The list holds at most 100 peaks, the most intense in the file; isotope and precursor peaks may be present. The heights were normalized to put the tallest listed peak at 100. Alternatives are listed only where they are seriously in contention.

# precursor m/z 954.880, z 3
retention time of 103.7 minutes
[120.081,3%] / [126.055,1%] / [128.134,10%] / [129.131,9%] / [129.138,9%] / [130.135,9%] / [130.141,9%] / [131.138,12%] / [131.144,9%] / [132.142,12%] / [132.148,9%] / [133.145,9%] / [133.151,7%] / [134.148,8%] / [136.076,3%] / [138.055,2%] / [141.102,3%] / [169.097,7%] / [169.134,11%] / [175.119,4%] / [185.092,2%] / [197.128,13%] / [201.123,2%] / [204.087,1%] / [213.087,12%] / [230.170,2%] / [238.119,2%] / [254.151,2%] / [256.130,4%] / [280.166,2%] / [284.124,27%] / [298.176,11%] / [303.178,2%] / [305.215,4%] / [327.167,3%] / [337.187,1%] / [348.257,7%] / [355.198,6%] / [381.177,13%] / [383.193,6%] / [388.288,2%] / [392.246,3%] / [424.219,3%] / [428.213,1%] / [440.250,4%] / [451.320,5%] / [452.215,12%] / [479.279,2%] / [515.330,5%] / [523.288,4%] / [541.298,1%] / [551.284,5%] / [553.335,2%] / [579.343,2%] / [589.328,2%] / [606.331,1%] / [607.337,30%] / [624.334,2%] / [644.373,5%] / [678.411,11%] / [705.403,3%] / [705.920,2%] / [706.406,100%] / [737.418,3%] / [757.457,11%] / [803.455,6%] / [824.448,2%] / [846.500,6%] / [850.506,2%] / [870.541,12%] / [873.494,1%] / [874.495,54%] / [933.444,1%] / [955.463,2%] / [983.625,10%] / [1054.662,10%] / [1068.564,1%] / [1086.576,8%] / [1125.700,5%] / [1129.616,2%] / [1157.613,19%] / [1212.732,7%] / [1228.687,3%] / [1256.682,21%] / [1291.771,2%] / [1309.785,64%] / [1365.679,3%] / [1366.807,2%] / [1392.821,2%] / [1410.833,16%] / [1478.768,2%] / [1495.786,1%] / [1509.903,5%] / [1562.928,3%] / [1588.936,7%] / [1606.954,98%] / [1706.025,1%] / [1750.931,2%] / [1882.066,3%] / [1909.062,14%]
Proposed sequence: (+304.21)-SSQVPAPDAVPVTPSAALILELVQR [almost certain]
Mods: a TMTpro tag on the N-terminus; Formula: C122[13C]7H217N31[15N]2O39; Intensity explained: 89%; Backbone bonds with an ion: 22 of 24; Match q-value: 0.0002
Fragment annotation: reporter at 128.13 | reporter at 129.13 | reporter at 129.14 | reporter at 130.14 | reporter at 130.14 | reporter at 131.14 | reporter at 131.14 | reporter at 132.14 | reporter at 132.15 | reporter at 133.15 | reporter at 133.15 | reporter at 134.15 | int(PA-CO) at 141.10 | int(PA) at 169.10 | int(VP-CO) at 169.13 | y1 at 175.12 | int(PS) at 185.09 | int(VP) at 197.13 | int(VT) at 201.12 | int(PD) at 213.09 | int(PSA-H2O) at 238.12 | int(PSA) at 256.13 | int(PVT-H2O) at 280.17 | int(APD) at 284.12 | int(PVT) at 298.18 | y2 at 303.18 | whole tag at 305.22 | int(PSAA) at 327.17 | int(PAPD) at 381.18 | int(PDAV) at 383.19 | b1 at 392.25 | int(PSAAL) at 440.25 | int(PAPDA) at 452.22 | b2 at 479.28 | y4 at 515.33 | int(PAPDAV) at 551.28 | int(PSAALI) at 553.34 | a3 at 579.34 | b3-H2O at 589.33 | b3 at 607.34 | y5 at 644.37 | a4 at 678.41 | y13++ at 705.92 | b4 at 706.41 | y6 at 757.46 | b5 at 803.46 | a6 at 846.50 | y7 at 870.54 | b6 at 874.50 | y8 at 983.63 | y9 at 1054.66 | b8-H2O at 1068.56 | b8 at 1086.58 | y10 at 1125.70 | a9 at 1129.62 | b9 at 1157.61 | y11 at 1212.73 | a10 at 1228.69 | b10 at 1256.68 | y12-H2O at 1291.77 | y12 at 1309.79 | y13-H2O at 1392.82 | y13 at 1410.83 | y14 at 1509.90 | y15-H2O at 1588.94 | y15 at 1606.95 | y16 at 1706.03

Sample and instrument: Sample origin: Rattus norvegicus. Conditions of this sample: material: hippocampus; time: aged (70 weeks old at start); tmt mix: ethanol gavage and water gavage rats; fraction: 8. Proteolysis was carried out with trypsin. The mass spectrometer was Q Exactive HF.